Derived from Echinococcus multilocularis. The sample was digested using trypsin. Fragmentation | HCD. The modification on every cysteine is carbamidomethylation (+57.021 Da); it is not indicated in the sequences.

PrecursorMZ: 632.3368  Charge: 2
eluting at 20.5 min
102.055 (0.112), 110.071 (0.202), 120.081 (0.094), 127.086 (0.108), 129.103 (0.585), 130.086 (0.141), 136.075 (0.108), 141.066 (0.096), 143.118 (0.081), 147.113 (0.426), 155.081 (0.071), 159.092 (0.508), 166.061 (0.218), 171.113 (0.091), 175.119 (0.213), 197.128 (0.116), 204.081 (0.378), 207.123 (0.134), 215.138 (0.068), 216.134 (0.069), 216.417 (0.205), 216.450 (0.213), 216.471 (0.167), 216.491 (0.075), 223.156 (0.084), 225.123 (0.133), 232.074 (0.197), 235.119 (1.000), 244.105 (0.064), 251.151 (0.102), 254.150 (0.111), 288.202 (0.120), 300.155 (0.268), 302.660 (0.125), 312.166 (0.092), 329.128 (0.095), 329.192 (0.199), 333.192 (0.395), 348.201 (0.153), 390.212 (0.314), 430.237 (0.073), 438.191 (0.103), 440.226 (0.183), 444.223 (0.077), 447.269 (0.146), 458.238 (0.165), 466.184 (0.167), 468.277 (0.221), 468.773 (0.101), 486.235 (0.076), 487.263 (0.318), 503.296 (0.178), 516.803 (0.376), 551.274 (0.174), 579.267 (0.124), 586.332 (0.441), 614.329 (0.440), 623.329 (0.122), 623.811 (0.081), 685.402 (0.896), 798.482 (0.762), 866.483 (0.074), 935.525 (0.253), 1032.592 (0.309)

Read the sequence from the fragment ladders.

The precursor is at m/z 632.3368, its charge is 2+, and its neutral mass is 1262.659 Da.

y ladder, starting at 19.018 for water plus a proton, read from the C-terminus:
y1 175.119: +156.101 = R
y3 329.192: +154.073 = a gap, perhaps G + P
y4 430.237: +101.045 = T
y5 487.263: +57.026 = G
y6 586.332: +99.069 = V
y7 685.402: +99.070 = V
y8 798.482: +113.080 = L/I
y9 935.525: +137.043 = H
y10 1032.592: +97.067 = P
End of the y ladder to MH+: 231.07 = a gap, perhaps A + C(+57.02)

b series, read from the N-terminus, starting from a proton (1.007):
b2 232.074: +231.067 = a gap, perhaps A + C(+57.02)
b3 329.128: +97.054 = P
b4 466.184: +137.056 = H
b5 579.267: +113.083 = L/I

These singly charged ions give only part of the sequence: [231.067 Da]PHLVVGT[154.073 Da]R. L = Leu or Ile.

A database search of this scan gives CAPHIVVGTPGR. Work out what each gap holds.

C[Carbamidomethyl]A weighs 231.068, for the gap of 231.067.
PG weighs 154.074, for the gap of 154.073.
Peptide mass: 1262.655 Da (calculated).

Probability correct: 0.99
What each peak is: 110.071 is immonium H, 127.086 is internal PG-CO, 155.081 is internal PG, 175.119 is y1, 204.081 is a2, 207.123 is internal PH-CO, 223.156 is internal HI-CO, 232.074 is b2, 235.119 is internal PH, 251.151 is internal HI, 312.166 is y3-NH3, 329.128 is b3, 329.192 is y3, 348.201 is internal PHI, 430.237 is y4, 438.191 is a4, 447.269 is internal PHIV, 466.184 is b4, 468.277 is y9^2, 487.263 is y5, 516.803 is y10^2, 551.274 is a5, 579.267 is b5, 586.332 is y6, 623.329 is precursor-H2O^2, 623.811 is precursor-NH3^2, 685.402 is y7, 798.482 is y8, 935.525 is y9, 1032.592 is y10